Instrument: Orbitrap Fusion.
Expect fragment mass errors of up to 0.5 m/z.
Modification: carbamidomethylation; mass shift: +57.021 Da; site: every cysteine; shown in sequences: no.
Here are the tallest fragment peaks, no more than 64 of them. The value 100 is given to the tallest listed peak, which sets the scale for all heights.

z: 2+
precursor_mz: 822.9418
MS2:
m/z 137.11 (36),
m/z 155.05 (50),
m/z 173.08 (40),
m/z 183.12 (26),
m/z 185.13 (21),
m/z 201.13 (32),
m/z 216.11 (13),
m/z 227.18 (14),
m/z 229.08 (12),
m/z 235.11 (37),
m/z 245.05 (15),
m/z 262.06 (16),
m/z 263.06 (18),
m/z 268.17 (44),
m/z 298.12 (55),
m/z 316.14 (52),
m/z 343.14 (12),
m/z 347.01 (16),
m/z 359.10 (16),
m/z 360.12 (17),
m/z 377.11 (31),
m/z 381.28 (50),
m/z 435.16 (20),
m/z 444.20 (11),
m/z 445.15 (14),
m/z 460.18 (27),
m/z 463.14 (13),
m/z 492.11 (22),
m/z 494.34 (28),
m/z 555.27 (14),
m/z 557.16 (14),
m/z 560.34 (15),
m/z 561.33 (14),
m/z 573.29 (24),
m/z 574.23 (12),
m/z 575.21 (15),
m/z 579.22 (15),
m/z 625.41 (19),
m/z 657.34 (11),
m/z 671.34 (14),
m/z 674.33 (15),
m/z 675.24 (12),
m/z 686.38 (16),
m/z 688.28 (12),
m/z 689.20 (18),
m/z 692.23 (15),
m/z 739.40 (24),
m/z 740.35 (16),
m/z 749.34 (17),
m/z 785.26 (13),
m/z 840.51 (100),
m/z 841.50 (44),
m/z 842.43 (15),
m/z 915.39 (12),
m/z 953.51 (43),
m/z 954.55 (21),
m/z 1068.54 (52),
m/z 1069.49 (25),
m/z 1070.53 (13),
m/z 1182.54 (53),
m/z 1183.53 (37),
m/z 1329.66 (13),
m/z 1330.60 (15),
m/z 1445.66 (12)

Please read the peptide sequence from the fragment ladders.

The neutral mass of the precursor (m/z 822.9418, 2+) is 1643.869 Da.

y ions read from the C-terminal end; the starting point is water plus a proton (19.018):
y ion 155.05: +136.03 = residues not identified by this step
y ion 268.17: +113.12 = L/I
y ion 381.28: +113.11 = L/I
y ion 494.34: +113.06 = L/I
y ion 625.41: +131.07 = M
y ion 739.40: +113.99 = N
y ion 840.51: +101.11 = T
y ion 953.51: +113.00 = L/I
y ion 1068.54: +115.03 = D
y ion 1182.54: +114.00 = N
y ion 1329.66: +147.12 = F
From the last y ion up to MH+: 315.22 = a gap, perhaps E + W

b-ion series, N-terminus onward, starting at 1.007 (a proton):
b2 201.13: +200.12 = a gap, perhaps A + E, or L/I + S, or T + V
b3 316.14: +115.01 = D
b4 463.14: +147.00 = F
b6 692.23: +229.09 = a gap, perhaps D + N, or K/Q + T

So far the sequence reads {200.12}DFNDLTNMLLL{136.03}, with masses in place of the unread parts. Leu and Ile weigh the same, so both are written L.

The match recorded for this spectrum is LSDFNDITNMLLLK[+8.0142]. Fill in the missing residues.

The gap of 200.12 is LS, calculated 200.116.
The gap of 136.03 is K[+8.0142], calculated 136.109.
The whole peptide comes to 1643.868 Da, against 1643.869 measured.

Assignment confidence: firm, 99%
Interpreted peaks: 137.11 = y1-18; 155.05 = y1; 173.08 = a2; 183.12 = b2-18; 201.13 = b2; 268.17 = y2; 298.12 = b3-18; 316.14 = b3; 381.28 = y3; 435.16 = a4; 445.15 = b4-18; 463.14 = b4; 494.34 = y4; 560.34 = b5-17; 625.41 = y5; 674.33 = b6-18; 692.23 = b6; 739.40 = y6; 840.51 = y7; 841.50 = y7 13C; 953.51 = y8; 954.55 = y8 13C; 1068.54 = y9; 1069.49 = y9 13C; 1182.54 = y10; 1183.53 = y10 13C; 1329.66 = y11